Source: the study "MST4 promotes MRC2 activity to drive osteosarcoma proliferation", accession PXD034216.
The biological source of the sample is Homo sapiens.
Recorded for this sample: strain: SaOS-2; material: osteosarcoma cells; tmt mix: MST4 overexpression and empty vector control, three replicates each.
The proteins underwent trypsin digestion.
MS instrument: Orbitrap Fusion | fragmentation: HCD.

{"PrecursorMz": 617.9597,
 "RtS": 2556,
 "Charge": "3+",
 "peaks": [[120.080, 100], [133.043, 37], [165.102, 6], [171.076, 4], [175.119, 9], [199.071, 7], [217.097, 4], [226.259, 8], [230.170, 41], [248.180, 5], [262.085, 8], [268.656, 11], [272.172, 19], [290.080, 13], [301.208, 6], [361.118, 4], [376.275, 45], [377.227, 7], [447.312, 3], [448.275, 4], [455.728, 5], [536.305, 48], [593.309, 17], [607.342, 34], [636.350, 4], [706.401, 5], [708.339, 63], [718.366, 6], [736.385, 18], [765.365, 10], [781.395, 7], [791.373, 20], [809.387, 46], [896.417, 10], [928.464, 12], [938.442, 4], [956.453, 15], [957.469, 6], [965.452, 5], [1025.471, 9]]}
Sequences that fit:
* (tmt)-FTDDTFC(cam)EAC(cam)K(tmt): 99%
Mods: a TMT 6/10/11-plex tag on the N-terminus, carbamidomethylation on C7, carbamidomethylation on C10 and a TMT 6/10/11-plex tag on K11
Formula: C74[13C]8H124N16[15N]2O26S2
Error: -0.6 ppm
Explained intensity: 82%
Bonds covered: 8 of 10
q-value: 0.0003
Protein match: Ras-related protein Rab-12 (RAB12, Q6IQ22)
Position in protein: 62-72
Taxon: Homo sapiens
Neutral mass: 1850.857 Da
Assigned peaks:
y1	376.275
y2	536.305
y2²⁺	268.656
y3	607.342
y4	736.385
y5	896.417
b3	593.309
b4	708.339
b5	809.387
b6	956.453
y6-H2O	1025.471
b5-H2O	791.373
b6-H2O	938.442
a5	781.395
a6	928.464
internal-C(cam)E-CO	262.085
internal-C(cam)E	290.080
internal-C(cam)EA	361.118
imm F	120.080
imm C(cam)	133.043
tag ion	230.170